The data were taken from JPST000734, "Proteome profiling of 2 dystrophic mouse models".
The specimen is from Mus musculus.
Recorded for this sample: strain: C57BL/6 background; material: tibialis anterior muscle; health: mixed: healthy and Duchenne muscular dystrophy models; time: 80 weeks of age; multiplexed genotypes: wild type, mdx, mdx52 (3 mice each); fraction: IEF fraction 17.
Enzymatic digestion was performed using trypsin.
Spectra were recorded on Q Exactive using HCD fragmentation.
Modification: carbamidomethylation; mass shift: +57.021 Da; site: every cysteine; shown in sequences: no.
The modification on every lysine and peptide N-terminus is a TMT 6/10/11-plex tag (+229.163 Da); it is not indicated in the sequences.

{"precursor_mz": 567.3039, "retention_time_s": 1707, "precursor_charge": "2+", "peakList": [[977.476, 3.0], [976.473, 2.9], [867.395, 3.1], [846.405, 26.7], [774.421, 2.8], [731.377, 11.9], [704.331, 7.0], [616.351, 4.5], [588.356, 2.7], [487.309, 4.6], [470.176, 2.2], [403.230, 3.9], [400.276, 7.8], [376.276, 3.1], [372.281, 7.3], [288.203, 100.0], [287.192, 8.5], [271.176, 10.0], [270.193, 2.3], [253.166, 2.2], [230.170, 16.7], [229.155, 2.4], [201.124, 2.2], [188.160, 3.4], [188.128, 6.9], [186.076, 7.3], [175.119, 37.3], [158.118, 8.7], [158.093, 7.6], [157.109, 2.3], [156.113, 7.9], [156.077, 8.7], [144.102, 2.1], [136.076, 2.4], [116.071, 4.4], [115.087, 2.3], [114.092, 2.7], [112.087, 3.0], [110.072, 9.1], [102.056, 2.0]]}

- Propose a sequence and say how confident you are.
  1) GLSEDDIR - high

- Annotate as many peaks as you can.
  m/z 102.056: immonium E
m/z 112.087: immonium R-NH3
m/z 157.109: y1-H2O
m/z 158.093: y1-NH3
m/z 175.119: y1
m/z 201.124: internal-LS
m/z 230.170: tag ion
m/z 270.193: y2-H2O
m/z 271.176: y2-NH3
m/z 287.192: b1
m/z 288.203: y2
m/z 372.281: a2
m/z 400.276: b2
m/z 403.230: y3
m/z 487.309: b3
m/z 588.356: a4
m/z 616.351: b4
m/z 731.377: b5
m/z 846.405: b6

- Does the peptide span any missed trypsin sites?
  Zero missed sites.

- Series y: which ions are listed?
  y1, y2 and y3.